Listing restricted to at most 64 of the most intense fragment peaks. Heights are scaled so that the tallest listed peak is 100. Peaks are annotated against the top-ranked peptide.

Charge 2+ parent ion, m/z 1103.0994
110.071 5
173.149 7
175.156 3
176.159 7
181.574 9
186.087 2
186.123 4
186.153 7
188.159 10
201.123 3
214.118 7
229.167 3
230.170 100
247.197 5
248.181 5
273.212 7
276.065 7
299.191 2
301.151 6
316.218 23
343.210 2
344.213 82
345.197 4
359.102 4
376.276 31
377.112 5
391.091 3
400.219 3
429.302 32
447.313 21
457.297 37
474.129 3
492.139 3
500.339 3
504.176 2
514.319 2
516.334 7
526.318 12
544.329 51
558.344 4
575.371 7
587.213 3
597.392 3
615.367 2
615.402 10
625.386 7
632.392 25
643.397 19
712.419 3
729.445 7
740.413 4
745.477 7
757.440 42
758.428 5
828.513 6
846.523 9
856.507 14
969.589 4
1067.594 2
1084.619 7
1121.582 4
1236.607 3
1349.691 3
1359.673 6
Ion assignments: 376.276 [y1] | 447.313 [y2] | 575.371 [y3] | 632.392 [y4] | 745.477 [y5] | 846.523 [y6] | 1121.582 [y8] | 1236.607 [y9] | 1349.691 [y10] | 344.213 [b1] | 457.297 [b2] | 544.329 [b3] | 643.397 [b4] | 757.440 [b5] | 856.507 [b6] | 969.589 [b7] | 1084.619 [b8] | 1359.673 [b10] | 558.344 [y3-NH3] | 615.367 [y4-NH3] | 828.513 [y6-H2O] | 526.318 [b3-H2O] | 625.386 [b4-H2O] | 740.413 [b5-NH3] | 1067.594 [b8-NH3] | 316.218 [a1] | 429.302 [a2] | 516.334 [a3] | 615.402 [a4] | 729.445 [a5] | 186.087 [int GQ] | 186.123 [int VN-CO] | 201.123 [int IS] | 214.118 [int VN] | 276.065 [int DC[+57.0215]] | 301.151 [int SVN] | 359.102 [int C[+57.0215]DT-H2O] | 377.112 [int C[+57.0215]DT] | 391.091 [int DC[+57.0215]D] | 400.219 [int SVNV] | 492.139 [int DC[+57.0215]DT] | 504.176 [int LDC[+57.0215]D] | 230.170 [whole tag]
Sequence: [+229.1629]-NISVNVLDC[+57.0215]DTIGQAK[+229.1629]
Estimated confidence: 99%
Other contenders: n/a
Formula: C88[13C]8H163N23[15N]2O31S | Monoisotopic mass: 2204.1877 Da | Intensity explained: 87% | Backbone bonds with an ion: 14 of 15 | Protein: Plexin-C1 (Plxnc1, Q9QZC2) | Position in protein: 1225-1240 | Organism: Mus musculus | Neutral mass: 2204.184 Da

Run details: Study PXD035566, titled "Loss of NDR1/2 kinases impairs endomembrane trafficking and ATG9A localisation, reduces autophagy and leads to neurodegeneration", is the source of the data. The sample was prepared from Mus musculus. Sample conditions: strain: C57BL/6J background; material: hippocampus; time: postnatal day 20; extract: total proteome (phospho-enrichment flow-through), high-pH reversed-phase fraction; tmt mix: 5 control and 5 Ndr1/2 double knockout hippocampi; fraction: high-pH fraction 4. The proteins underwent trypsin digestion. Precursors were fragmented using HCD; instrument: Orbitrap Eclipse.